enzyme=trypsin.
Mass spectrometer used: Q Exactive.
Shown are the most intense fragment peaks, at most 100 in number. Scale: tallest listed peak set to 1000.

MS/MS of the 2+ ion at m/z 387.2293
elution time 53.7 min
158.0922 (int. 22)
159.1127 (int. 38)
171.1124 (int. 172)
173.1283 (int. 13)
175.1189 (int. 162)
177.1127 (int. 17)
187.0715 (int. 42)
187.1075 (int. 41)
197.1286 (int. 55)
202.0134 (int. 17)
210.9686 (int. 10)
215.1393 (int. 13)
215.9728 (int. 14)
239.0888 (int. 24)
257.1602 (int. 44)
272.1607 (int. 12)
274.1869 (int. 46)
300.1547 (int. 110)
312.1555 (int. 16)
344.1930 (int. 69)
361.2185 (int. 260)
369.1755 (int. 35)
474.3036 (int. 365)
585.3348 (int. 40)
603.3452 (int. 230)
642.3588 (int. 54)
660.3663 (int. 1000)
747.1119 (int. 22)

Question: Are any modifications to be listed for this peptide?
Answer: No, nothing to report.

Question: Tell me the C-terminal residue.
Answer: Arginine, R.

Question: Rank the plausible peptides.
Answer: LGEISVR (confidence 99%)

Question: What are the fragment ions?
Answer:
175.1189,y1
274.1869,y2
361.2185,y3
474.3036,y4
603.3452,y5
660.3663,y6
171.1124,b2
300.1547,b3
158.0922,y1-17
257.1602,y2-17
344.1930,y3-17
585.3348,y5-18
642.3588,y6-18
272.1607,a3
159.1127,int. SV-28
187.0715,int. GE
187.1075,int. SV

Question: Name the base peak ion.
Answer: Peak at m/z 660.3663, assigned y6: the last 6 residues (GEISVR), charge 1+.

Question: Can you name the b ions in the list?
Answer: b2 and b3.

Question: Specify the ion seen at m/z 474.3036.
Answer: The ion at m/z 474.3036 is y4, corresponding to the last 4 residues (ISVR), charge 1+.

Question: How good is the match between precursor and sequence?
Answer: Calculated m/z: 387.2294; error: -0.3 ppm.